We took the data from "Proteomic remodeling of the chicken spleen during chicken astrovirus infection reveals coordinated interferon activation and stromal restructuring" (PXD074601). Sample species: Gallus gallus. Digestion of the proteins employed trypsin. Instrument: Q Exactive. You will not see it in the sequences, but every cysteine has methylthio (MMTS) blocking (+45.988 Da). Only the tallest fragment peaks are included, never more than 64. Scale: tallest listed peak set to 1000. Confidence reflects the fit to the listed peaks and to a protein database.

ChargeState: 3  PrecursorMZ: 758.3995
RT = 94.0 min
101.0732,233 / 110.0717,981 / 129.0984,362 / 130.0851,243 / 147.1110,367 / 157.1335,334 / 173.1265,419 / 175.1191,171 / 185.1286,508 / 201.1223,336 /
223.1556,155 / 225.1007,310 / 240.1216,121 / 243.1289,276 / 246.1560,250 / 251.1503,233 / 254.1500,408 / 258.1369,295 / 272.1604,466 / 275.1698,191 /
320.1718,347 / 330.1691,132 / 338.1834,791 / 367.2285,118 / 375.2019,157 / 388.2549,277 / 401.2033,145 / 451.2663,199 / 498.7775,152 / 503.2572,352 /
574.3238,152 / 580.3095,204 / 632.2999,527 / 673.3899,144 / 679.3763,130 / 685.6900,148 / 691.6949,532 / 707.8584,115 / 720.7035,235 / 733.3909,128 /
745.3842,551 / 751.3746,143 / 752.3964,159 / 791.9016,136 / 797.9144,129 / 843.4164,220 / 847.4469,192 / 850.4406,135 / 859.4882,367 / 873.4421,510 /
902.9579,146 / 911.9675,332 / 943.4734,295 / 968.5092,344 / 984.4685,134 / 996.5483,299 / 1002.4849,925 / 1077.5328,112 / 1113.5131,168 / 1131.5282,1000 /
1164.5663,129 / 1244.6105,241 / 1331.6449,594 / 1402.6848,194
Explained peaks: imm. H at 110.07 | y1-17 at 130.09 | y1 at 147.11 | a2 at 173.13 | b2 at 201.12 | HL-28 internal at 223.16 | HL internal at 251.15 | y2 at 275.17 | b3-18 at 320.17 | b3 at 338.18 | y3 at 388.25 | b4 at 451.27 | y9^2+ at 498.78 | y5 at 574.32 | b5 at 580.31 | y6 at 673.39 | b6 at 679.38 | y18^3+ at 691.69 | b12^2+ at 707.86 | y19^3+ at 720.70 | y13^2+ at 733.39 | b13^2+ at 751.37 | precursor-18^3+ at 752.40 | b14-18^2+ at 791.90 | y14^2+ at 797.91 | y15^2+ at 847.45 | b15^2+ at 850.44 | y8 at 859.49 | y16-18^2+ at 902.96 | y16^2+ at 911.97 | b17^2+ at 943.47 | y17^2+ at 968.51 | y9 at 996.55 | b10 at 1164.57
Proposed sequence: ISHLEVENQNLHSVVADLQK
Confidence: 99%
Mass error: -2.0 ppm
Matched intensity: 48%
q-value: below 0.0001
Species: Gallus gallus
Residues the ladder does not order: N8-N10, A16-D17
Apparently also in the isolation window: IASLEEQLEQEAR (2+), giving y1 at 175.12 | b2 at 185.13 | y2 at 246.16 | b3 at 272.16 | y4 at 503.26 | y5 at 632.30 | y6 at 745.38 | y7 at 873.44 | y8 at 1002.48 | y9 at 1131.53 | y10 at 1244.61 | y11 at 1331.64 | y12 at 1402.68